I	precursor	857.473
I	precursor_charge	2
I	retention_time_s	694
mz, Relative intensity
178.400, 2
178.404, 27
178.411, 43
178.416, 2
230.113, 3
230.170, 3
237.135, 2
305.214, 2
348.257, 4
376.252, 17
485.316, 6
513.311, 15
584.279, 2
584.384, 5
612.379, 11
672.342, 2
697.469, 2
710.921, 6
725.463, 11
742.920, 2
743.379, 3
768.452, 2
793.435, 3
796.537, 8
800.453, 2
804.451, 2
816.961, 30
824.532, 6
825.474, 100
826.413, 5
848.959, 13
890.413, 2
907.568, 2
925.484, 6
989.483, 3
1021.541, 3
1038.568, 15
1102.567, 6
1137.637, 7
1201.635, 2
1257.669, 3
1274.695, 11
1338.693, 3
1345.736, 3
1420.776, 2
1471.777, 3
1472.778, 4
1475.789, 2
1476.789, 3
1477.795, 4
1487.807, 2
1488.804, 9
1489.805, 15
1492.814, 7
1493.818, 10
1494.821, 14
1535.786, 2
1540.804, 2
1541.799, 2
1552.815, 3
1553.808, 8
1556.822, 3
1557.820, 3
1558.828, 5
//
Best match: (tmtpro)-AHVIVM(ox)AATNRPN
Match probability: 99%
Competing matches: none
Formula: C67[13C]7H125N21[15N]2O21S
Monoisotopic mass: 1712.9317 Da
Backbone bonds with an ion: 8 of 12
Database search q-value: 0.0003
Protein match: Transitional endoplasmic reticulum ATPase (VCP, P55072)
Residues: 339-351
Species: Homo sapiens
Order taken from the database: A8-R11, P12-N13
Peaks accounted for:
  230.113 y2
  305.214 intact tag
  348.257 a1
  376.252 b1
  485.316 a2
  513.311 b2
  584.279 y5-17
  584.384 a3
  612.379 b3
  672.342 y6
  697.469 a4
  725.463 b4
  742.920 b11(2+)
  743.379 y7
  796.537 a5
  824.532 b5
  825.474 precursor-64(2+)
  826.413 y8-64
  848.959 precursor-17(2+)
  890.413 y8
  907.568 b6-64
  925.484 y9-64
  989.483 y9
  1038.568 y10-64
  1102.567 y10
  1137.637 y11-64
  1201.635 y11
  1274.695 y12-64
  1338.693 y12

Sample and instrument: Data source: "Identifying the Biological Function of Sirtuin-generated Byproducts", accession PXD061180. Taxon: Homo sapiens. Proteolysis: trypsin. Fragment spectra were generated by HCD and measured on Orbitrap Fusion Lumos.